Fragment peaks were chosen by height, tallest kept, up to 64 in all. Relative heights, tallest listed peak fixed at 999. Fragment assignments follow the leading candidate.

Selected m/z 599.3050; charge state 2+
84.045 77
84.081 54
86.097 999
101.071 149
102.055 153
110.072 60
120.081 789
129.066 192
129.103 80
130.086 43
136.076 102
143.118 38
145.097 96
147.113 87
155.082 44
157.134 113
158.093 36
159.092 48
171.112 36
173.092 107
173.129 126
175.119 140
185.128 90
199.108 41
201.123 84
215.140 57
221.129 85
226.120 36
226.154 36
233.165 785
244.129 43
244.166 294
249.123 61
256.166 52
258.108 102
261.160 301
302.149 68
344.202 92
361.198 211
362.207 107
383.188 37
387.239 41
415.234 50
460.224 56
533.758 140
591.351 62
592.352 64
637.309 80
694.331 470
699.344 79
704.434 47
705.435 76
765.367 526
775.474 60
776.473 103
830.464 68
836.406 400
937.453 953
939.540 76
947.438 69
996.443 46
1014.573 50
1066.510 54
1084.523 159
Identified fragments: 175.119 y1+, 361.198 y2+, 637.309 y4+, 694.331 y5+, 765.367 y6+, 383.188 y6++, 836.406 y7+, 937.453 y8+, 1084.523 y9+, 261.160 b2+, 362.207 b3+, 158.093 y1-NH3+, 460.224 y8-H2O++, 1066.510 y9-H2O+, 533.758 y9-H2O++, 415.234 b4-H2O+, 233.165 a2+, 145.097 internal TA-CO, 155.082 internal TA-H2O, 173.092 internal TA, 221.129 internal FT-CO, 226.120 internal TAA-H2O, 244.129 internal TAA, 249.123 internal FT, 84.045 imm E-H2O, 86.097 imm L/I, 102.055 imm E, 120.081 imm F, 159.092 imm W
Proposed sequence: IFTAAGFEWR, probability 99%
Modified residues: none
Matched intensity: 71%
Observed mass: 1196.595 Da
Apparently also in the isolation window: GAEYAISFLPK/2 at m/z 598.32, with 129.066 b2+, 147.113 y1+, 244.166 y2+, 258.108 b3+, 591.351 y5+, 704.434 y6+, 775.474 y7+

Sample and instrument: The sample was taken from Methylocystis hydrogenophila. Experimental condition: strain: SC2; material: cells. Proteolysis was carried out with trypsin. The instrument in this experiment was Q Exactive.